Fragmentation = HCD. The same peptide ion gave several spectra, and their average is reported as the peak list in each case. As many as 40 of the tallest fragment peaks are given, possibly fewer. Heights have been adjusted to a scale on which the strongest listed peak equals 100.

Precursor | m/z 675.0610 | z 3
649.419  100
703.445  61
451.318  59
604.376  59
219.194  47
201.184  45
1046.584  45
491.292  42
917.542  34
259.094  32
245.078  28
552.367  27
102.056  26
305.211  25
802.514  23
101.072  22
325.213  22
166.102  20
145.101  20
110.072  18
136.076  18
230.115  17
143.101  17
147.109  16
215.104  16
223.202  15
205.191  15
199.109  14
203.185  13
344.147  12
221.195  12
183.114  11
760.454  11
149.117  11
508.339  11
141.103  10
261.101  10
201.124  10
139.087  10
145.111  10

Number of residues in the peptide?
It contains 12 residues.

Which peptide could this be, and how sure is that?
[iTRAQ8plex]-WLVVDEVTQPTK[iTRAQ8plex], very high, 99%

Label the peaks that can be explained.
101.072	imm(Q)
102.056	imm(E)
183.114	VT-H2O internal
199.109	PT internal
201.124	VT internal
215.104	VD internal
230.115	TQ internal
245.078	DE internal
305.211	cleaved tag
325.213	y3++
344.147	VDE internal
451.318	y1
491.292	b1
552.367	y2
604.376	b2
649.419	y3
703.445	b3
760.454	y4-NH3
802.514	b4
917.542	b5
1046.584	b6

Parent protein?
Transcription termination/antitermination protein NusA (nusA, P0AFF6), residues 62 to 73.